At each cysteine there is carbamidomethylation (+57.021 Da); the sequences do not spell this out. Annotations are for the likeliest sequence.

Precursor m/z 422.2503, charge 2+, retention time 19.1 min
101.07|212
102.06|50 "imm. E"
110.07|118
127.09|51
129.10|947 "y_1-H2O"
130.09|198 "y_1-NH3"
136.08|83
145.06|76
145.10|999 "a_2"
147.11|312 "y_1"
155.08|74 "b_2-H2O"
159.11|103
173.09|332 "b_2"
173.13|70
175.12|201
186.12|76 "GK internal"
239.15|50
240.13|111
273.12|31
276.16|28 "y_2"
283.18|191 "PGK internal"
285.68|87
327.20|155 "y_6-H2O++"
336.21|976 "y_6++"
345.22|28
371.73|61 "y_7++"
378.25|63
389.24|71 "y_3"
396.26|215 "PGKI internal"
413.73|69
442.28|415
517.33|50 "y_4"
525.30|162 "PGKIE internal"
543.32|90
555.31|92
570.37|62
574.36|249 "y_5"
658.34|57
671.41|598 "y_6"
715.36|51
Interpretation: TAPGKIEK
Chance of being right: 99%
Explained intensity: 73%
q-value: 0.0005
From protein: PALM2-AKAP2 fusion protein (PALM2AKAP2, Q9Y2D5)
Location: 996-1003
Organism: Homo sapiens
Precursor neutral mass: 842.486 Da
Order not fixed by the main ion series: none

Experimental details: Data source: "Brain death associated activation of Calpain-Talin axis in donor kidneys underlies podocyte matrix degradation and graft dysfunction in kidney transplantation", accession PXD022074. Sample origin: Homo sapiens. The study asks whether proteolytic degradation of podocyte cytoskeletal proteins in kidneys donated after brain death relates to post-transplant graft dysfunction. Pooled donor kidney biopsies from suboptimal and good outcome groups were separated by SDS-PAGE, and gel lanes were cut into slices for protein topography and migration analysis (PROTOMAP). Each pool was run in two aliquot lanes. Conditions of this sample: run type: fraction series; material: kidney cortex biopsy, pooled; fraction: gel slice 06. The sample was digested using trypsin. Instrument of acquisition: Q Exactive HF.